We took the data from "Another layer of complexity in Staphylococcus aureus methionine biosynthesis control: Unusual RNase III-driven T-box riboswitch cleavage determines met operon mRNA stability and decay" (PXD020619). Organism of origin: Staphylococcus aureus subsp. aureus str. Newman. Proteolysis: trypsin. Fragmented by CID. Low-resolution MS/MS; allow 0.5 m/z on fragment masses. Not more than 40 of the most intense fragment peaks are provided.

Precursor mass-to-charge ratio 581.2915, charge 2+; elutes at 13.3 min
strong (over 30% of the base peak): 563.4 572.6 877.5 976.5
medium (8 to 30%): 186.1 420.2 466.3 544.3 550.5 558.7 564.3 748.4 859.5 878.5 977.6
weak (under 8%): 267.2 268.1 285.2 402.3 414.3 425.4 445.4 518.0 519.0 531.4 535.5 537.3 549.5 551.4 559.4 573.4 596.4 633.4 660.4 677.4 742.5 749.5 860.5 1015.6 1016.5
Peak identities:
b(1): 186.1
b(2)-H2O: 267.2
b(2)-NH3: 268.1
b(2): 285.2
y(4)-H2O: 402.3
b(3): 414.3
y(4): 420.2
y(5)-H2O: 531.4
y(5): 549.5
precursor-H2O^2: 572.6
b(5)-NH3: 596.4
y(6)-NH3: 660.4
y(6): 677.4
b(6): 742.5
y(7): 748.4
y(7) isotope: 749.5
y(8)-H2O: 859.5
y(8): 877.5
y(8) isotope: 878.5
y(9): 976.5
y(9) isotope: 977.6
b(9): 1015.6
b(9) isotope: 1016.5
Interpretation: [Carbamidomethyl]-KVEAQEGSEK, likely; K[Carbamidomethyl]VEAQEGSEK, unlikely
Same sequence; the site is what is uncertain.
Source protein: Small ribosomal subunit protein uS19 (rpsS, A6QJ88); Location: 18-27